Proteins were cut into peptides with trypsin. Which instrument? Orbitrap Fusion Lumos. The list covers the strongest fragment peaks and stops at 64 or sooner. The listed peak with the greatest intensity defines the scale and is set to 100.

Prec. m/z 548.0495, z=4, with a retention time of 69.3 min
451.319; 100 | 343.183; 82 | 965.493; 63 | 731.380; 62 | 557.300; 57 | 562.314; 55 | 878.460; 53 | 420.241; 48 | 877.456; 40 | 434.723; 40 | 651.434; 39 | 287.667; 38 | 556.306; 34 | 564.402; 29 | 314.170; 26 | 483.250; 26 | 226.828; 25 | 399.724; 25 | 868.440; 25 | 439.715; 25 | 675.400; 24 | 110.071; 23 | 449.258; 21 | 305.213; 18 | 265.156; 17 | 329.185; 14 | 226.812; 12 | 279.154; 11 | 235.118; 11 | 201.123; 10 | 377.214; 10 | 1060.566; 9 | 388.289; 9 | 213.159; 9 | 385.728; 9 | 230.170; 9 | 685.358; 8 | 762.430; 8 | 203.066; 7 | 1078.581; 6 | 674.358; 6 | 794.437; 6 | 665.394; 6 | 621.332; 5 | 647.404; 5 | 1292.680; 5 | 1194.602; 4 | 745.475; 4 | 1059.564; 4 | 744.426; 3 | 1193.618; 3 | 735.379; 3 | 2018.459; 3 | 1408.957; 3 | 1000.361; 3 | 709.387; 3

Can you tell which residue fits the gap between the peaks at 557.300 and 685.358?
The gap amounts to 128.058; the matching residue is glutamine (Q) at residue mass 128.059.

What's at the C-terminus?
Arginine (R).

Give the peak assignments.
674.36 (y5); 731.38 (y6); 868.44 (y7); 434.72 (y7++); 965.49 (y8); 483.25 (y8++); 1078.58 (y9); 1292.68 (y11); 420.24 (b1); 557.30 (b2); 279.15 (b2++); 685.36 (b3); 343.18 (b3++); 399.72 (b4++); 449.26 (b5++); 556.31 (b7++); 1060.57 (y9-H2O); 213.16 (int. IV); 235.12 (int. PH); 314.17 (int. VVD); 110.07 (H immonium); 305.21 (cleaved tag)

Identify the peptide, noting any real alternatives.
(+304.21)-DHQIVVDIPHGEAWLR, probability 0.99

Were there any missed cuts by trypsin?
The peptide contains none.

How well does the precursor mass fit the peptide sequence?
The calculated m/z comes out at 548.0501, for an error of -1.1 ppm.

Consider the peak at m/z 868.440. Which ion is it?
At m/z 868.440 the ion is y7, which denotes the last 7 residues (HGEAWLR), charge 1+.

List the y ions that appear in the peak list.
y5, y6, y7, y8, y9 and y11.